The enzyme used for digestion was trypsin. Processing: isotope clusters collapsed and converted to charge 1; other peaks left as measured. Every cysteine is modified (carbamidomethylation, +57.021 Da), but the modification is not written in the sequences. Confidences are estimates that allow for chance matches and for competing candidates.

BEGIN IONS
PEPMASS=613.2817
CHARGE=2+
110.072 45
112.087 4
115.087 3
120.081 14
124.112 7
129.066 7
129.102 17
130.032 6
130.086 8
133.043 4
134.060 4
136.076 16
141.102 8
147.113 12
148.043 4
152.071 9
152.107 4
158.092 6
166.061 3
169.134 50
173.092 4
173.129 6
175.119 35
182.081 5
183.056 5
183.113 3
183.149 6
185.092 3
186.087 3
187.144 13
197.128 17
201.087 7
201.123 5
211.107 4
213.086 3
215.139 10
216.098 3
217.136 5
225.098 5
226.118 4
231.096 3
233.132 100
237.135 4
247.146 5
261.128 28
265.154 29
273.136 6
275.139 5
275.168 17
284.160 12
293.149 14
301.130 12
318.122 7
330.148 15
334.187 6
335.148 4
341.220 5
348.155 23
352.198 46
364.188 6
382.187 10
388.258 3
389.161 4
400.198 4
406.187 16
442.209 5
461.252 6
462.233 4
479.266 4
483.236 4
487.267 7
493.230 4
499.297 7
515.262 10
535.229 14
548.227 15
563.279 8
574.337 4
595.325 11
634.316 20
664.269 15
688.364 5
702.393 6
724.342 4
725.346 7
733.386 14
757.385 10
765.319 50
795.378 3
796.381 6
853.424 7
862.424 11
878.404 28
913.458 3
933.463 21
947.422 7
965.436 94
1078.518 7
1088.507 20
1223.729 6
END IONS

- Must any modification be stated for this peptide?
  Yes, this peptide has oxidation on M1.

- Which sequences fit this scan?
  M[Oxidation]ISITEEACR
Est. probability: 0.99
Other possibilities: none

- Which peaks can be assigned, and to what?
  immonium R-NH3 112.09, immonium C(cam) 133.04, y1-NH3 158.09, y1 175.12, b2-CH4SO 197.13, a2 233.13, b2 261.13, b3-CH4SO 284.16, y2-NH3 318.12, b3-H2O 330.15, y2 335.15, b3 348.16, y3-NH3 389.16, y3 406.19, y4 535.23, y5 664.27, y6 765.32, y7 878.40, y8-H2O 947.42, y8 965.44, y9 1078.52

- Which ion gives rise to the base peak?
  mz=233.132; ion=a2; description=the first 2 residues (MI), charge 1+, minus CO

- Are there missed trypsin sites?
  Zero missed sites.

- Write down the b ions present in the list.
  b2 and b3.

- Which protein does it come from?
  Uncharacterized protein LOC118271762 (LOC118271762, A0A9R0D7X1, Spodoptera frugiperda), residues 137 to 146; the same sequence is also encoded elsewhere (other genes: 1).